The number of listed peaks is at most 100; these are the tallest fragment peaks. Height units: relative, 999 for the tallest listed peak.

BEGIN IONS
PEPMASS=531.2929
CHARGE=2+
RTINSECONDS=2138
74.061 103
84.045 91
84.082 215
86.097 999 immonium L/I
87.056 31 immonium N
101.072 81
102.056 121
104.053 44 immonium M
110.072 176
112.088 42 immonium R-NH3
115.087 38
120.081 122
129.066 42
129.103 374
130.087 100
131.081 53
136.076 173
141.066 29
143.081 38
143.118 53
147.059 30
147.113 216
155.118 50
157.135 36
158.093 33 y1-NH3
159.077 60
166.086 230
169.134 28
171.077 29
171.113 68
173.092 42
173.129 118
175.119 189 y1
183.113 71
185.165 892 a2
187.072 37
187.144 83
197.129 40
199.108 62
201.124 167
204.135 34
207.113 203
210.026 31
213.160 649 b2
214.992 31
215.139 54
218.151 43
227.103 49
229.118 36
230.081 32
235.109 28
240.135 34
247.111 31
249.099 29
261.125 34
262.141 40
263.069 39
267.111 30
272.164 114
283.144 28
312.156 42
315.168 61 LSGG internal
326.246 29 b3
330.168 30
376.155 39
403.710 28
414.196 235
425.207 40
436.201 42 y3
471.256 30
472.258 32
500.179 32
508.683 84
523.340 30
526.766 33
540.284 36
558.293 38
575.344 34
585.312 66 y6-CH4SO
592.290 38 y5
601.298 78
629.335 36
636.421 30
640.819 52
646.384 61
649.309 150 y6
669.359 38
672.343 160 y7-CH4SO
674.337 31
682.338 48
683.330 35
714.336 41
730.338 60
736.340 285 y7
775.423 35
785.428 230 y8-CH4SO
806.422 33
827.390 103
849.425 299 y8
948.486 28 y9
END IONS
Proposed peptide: IVLSGGVM[Oxidation]NR (almost certain, 99%)
Molecular formula: C44H80N14O14S
Calculated mass: 1060.5699 Da
Precursor mass error: +1.3 ppm
Explained intensity: 43%
From protein: fructokinase (Esi_0087_0031, D7G853)
Species: Ectocarpus siliculosus
Precursor neutral mass: 1060.571 Da

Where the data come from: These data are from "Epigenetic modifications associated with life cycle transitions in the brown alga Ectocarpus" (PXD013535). Source organism: Ectocarpus siliculosus. Histones acid-extracted from isolated nuclei, TCA-precipitated, separated on 14% SDS-PAGE; bands excised and digested with trypsin/LysC (or chymotrypsin, ArgC, elastase); nanoLC-MS/MS on Q Exactive HF-X or TripleTOF 6600, Mascot search. Sample conditions: strain: Ec32; material: histones from isolated nuclei; extract: acid-extracted histones, SDS-PAGE gel band, protease digest. Digest: trypsin. Spectra from Q Exactive HF-X, fragmentation method HCD.